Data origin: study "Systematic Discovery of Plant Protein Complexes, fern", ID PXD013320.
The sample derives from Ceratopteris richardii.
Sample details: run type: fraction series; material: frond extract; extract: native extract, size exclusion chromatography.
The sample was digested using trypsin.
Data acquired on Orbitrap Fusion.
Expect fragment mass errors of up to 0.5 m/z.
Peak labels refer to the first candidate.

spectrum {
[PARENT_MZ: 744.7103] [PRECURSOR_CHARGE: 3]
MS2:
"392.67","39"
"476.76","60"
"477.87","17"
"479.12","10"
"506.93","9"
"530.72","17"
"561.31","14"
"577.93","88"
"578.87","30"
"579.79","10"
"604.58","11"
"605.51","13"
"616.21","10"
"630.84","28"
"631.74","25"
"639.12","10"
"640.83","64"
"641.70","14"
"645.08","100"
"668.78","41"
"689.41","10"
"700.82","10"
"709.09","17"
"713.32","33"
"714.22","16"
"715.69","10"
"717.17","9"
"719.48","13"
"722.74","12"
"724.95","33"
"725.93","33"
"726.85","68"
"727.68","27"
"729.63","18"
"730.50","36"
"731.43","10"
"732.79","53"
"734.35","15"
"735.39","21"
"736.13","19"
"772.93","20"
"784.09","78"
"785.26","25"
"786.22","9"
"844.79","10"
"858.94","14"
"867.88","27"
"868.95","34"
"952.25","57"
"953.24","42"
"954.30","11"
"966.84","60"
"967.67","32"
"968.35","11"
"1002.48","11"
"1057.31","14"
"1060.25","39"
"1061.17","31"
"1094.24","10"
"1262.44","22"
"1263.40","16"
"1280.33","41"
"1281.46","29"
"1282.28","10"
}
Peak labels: 616.21: y6, 392.67: y8^2 +PA, 952.25: y10 +PA, 476.76: y10^2, 735.39: y15^2, 867.88: y18^2 +PAP, 966.84: y20^2 +PT, 1002.48: y21^2 +A, 605.51: b12^2, 1280.33: b13 +A, 640.83: b13^2, 689.41: b14^2 +P, 724.95: b15^2 +A, 715.69: b15-18^2, 784.09: y8 or y16^2, 953.24: y10 iso1, 1281.46: b13 iso1
Hits:
1. EVAPTPAPPTEPAPAPAAPTAEK and a sodium ion in place of a proton (+21.982 Da), position not fixed by the fragments (0.40)